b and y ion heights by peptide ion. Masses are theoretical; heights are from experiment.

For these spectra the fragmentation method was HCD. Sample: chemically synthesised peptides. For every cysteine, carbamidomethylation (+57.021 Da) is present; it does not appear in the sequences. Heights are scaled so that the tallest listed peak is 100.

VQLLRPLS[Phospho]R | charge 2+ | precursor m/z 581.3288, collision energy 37
(175.119,27.00%) y1 / (228.134,100.00%) b2 /
(341.218,30.00%) b3 / (610.404,27.00%) b5 /
(820.540,43.99%) b7

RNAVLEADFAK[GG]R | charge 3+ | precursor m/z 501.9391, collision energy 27
(175.119,14.00%) y1 / (221.132,7.00%) b4++ /
(244.651,5.00%) y3++ / (277.674,8.00%) b5++ /
(318.185,27.00%) y4++ / (342.188,35.01%) b3 /
(375.698,12.00%) y5++ / (377.714,11.00%) b7++ /
(411.217,13.00%) y6++ / (417.257,34.01%) y2 /
(435.227,5.00%) b8++ / (441.257,95.02%) b4 /
(475.738,2.00%) y7++ / (488.294,85.01%) y3 /
(532.280,5.00%) y8++ / (554.341,87.01%) b5 /
(635.362,74.02%) y4 / (683.383,100.00%) b6 /
(750.389,83.98%) y5 / (754.421,18.99%) b7 /
(821.426,62.99%) y6 / (869.448,68.99%) b8 /
(950.469,26.00%) y7 / (1016.516,6.00%) b9 /
(1063.553,6.00%) y8

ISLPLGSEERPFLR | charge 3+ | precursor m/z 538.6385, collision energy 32
(175.119,5.00%) y1 / (201.123,9.00%) b2 /
(344.716,1.00%) y5++ / (409.238,4.00%) y6++ /
(517.275,1.00%) y8++ / (532.324,3.00%) y4 /
(545.786,16.00%) y9++ / (602.328,15.00%) y10++ /
(650.854,100.00%) y11++ / (688.425,1.00%) y5 /
(707.396,15.00%) y12++ / (750.912,27.00%) y13++

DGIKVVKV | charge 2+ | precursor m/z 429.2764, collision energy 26
(118.086,37.01%) y1 / (173.056,7.00%) b2 /
(246.181,38.99%) y2 / (286.140,13.00%) b3 /
(286.710,10.00%) y5++ / (343.252,10.00%) y6++ /
(345.250,12.00%) y3 / (370.737,15.00%) b7++ /
(371.763,100.00%) y7++ / (414.235,12.00%) b4 /
(444.318,17.00%) y4 / (513.303,47.00%) b5 /
(572.413,34.01%) y5 / (612.372,77.00%) b6 /
(685.497,2.00%) y6 / (740.466,11.00%) b7